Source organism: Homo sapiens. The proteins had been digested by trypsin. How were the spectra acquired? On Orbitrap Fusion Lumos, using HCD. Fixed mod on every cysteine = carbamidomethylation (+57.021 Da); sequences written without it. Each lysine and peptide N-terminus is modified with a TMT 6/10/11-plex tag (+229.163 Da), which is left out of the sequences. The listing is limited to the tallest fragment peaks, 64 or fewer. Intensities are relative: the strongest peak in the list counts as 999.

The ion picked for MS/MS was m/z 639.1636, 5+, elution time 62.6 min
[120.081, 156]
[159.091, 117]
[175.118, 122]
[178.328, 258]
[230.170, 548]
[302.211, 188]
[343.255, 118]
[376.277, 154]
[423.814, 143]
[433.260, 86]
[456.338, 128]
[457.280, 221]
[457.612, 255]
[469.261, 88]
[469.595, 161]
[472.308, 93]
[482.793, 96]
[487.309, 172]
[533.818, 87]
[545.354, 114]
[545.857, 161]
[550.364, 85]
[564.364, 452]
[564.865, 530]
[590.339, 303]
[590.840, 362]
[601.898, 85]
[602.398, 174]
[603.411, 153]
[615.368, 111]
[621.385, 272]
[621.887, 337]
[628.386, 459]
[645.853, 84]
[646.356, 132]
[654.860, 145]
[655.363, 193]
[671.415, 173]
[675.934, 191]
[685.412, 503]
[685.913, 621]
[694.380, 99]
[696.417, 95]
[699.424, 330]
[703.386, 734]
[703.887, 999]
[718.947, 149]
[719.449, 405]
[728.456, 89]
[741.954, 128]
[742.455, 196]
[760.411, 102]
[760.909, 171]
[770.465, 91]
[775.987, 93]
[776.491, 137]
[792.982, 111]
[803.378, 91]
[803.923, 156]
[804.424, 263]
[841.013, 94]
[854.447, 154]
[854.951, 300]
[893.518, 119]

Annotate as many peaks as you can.
175.12 [y1], 603.41 [y3], 302.21 [y3++], 433.26 [y5++], 343.26 [b1], 456.34 [b2], 628.39 [b4], 699.42 [b5], 770.47 [b6], 564.36 [b7++], 621.39 [b8++], 685.41 [b9++], 615.37 [int(DAAK)], 120.08 [imm F], 230.17 [intact tag], 564.87 [b7++ 13C], 621.89 [b8++ 13C], 685.91 [b9++ 13C]

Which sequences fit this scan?
LIGDAAKNQVAM[Oxidation]NPTNTIFDAKR
Estimated confidence: high, 99%
Next best: none in contention